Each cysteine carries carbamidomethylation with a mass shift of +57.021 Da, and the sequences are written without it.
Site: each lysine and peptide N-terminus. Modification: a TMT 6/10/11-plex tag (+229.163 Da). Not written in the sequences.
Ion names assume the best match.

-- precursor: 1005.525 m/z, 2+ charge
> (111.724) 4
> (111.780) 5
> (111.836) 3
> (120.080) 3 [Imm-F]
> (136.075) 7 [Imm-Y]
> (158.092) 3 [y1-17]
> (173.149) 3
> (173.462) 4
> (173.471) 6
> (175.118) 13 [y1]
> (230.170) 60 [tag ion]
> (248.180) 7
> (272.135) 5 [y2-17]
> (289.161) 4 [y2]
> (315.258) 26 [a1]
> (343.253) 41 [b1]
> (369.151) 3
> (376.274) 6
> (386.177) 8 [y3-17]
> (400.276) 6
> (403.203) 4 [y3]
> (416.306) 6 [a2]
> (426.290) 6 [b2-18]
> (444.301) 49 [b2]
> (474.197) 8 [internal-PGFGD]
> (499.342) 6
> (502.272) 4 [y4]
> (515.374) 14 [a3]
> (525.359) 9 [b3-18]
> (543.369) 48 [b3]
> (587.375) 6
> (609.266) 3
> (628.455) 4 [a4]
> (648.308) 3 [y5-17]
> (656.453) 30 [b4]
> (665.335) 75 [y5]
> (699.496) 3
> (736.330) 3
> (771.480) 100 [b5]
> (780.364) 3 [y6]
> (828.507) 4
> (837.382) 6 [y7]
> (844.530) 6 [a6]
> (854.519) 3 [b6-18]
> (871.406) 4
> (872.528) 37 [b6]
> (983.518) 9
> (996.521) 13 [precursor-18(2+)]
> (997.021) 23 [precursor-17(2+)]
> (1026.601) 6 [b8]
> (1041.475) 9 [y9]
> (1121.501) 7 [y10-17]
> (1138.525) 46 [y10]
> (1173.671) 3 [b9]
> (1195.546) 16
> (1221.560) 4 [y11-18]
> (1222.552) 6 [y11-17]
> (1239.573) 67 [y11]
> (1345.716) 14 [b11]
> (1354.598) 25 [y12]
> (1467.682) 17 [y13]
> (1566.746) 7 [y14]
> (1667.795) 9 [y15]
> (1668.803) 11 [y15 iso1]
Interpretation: LTVIDTPGFGDYVNNR, probability 99%
Modified residues: only the fixed ones
Share of listed intensity explained: 89%
Bond coverage: 15 of 15
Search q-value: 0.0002
Protein match: Putative GTP binding protein (CTHT_0061230, G0SF92)
Taxon: Chaetomium thermophilum
Observed mass: 2009.035 Da
Order not fixed by the main ion series: none

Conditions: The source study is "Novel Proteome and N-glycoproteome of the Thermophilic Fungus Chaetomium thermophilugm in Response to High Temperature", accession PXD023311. Organism(s): Thermochaetoides thermophila. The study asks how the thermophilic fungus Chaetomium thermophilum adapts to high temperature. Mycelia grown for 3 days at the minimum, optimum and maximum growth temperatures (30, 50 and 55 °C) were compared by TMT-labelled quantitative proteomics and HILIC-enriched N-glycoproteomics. Sample conditions: strain: CGMCC 3.17990; material: mycelium; medium: CCM medium; time: 3 days growth; temperature: 30, 50 and 55 °C mixed in one TMT set; fraction: 9. The digesting enzyme was trypsin. Mass spectrometer Q Exactive Plus, fragmentation HCD.